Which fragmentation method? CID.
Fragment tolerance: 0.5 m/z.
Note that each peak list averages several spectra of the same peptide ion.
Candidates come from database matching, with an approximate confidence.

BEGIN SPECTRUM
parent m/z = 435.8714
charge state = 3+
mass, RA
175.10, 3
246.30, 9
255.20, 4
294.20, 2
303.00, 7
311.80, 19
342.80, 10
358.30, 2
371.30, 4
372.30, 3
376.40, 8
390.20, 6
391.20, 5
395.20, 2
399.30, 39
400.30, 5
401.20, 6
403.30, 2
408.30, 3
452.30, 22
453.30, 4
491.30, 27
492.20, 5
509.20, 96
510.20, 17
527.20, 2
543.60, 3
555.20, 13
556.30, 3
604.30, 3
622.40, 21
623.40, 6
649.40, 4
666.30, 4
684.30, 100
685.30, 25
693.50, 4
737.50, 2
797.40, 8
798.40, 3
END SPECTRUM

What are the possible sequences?
YEDFELGGTFK
How sure: high, 99%

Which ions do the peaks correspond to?
246.30 is y5-H2O 2+; 255.20 is y5 2+; 294.20 is y2; 311.80 is y6 2+; 342.80 is b5 2+; 376.40 is y7 2+; 395.20 is y3; 399.30 is b6 2+; 408.30 is b3; 452.30 is y4; 453.30 is y4 isotope; 491.30 is y5-H2O; 492.20 is y5-H2O isotope; 509.20 is y5; 510.20 is y5 isotope; 555.20 is b4; 556.30 is b4 isotope; 622.40 is y6; 623.40 is y6 isotope; 666.30 is b5-H2O; 684.30 is b5; 685.30 is b5 isotope; 797.40 is b6; 798.40 is b6 isotope

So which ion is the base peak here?
The peak at m/z 684.30 is assigned to b5, which represents the first 5 residues (YEDFE), charge 1+.

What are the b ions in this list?
b3, b4, b5 and b6.